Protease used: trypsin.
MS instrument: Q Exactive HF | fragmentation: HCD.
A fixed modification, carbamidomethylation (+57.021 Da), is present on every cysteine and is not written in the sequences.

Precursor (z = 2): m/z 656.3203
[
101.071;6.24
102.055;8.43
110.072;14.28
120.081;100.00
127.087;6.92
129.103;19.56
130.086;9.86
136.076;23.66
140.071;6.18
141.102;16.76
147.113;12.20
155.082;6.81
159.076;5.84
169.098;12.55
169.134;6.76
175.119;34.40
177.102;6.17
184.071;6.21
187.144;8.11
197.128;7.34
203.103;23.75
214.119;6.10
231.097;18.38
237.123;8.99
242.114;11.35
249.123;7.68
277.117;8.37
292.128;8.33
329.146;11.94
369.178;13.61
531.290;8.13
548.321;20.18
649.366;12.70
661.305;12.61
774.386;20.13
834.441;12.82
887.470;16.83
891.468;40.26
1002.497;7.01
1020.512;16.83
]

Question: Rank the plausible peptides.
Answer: SGFEGGQTPLYR
Probability correct: 0.99
Next best: n/a

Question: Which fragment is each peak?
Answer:
| m/z | ion |
|---|---|
| 120.081 | imm F |
| 891.468 | y8+ |
| 175.119 | y1+ |
| 136.076 | imm Y |
| 548.321 | y4+ |
| 1020.512 | y9+ |
| 834.441 | y7+ |
| 649.366 | y5+ |
| 102.055 | imm E |
| 277.117 | int. FE |
| 292.128 | b3+ |
| 531.290 | y4-NH3+ |
| 249.123 | int. FE-CO |
| 1002.497 | y9-H2O+ |
| 101.071 | imm Q |

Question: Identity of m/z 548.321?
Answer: m/z 548.321 = y4+; the last 4 residues (PLYR), charge 1+.

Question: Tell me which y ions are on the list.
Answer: y1, y4, y5, y7, y8 and y9.

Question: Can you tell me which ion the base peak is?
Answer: The identity of the m/z 120.081 peak is imm F: the immonium ion of phenylalanine.

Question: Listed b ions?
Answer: b3.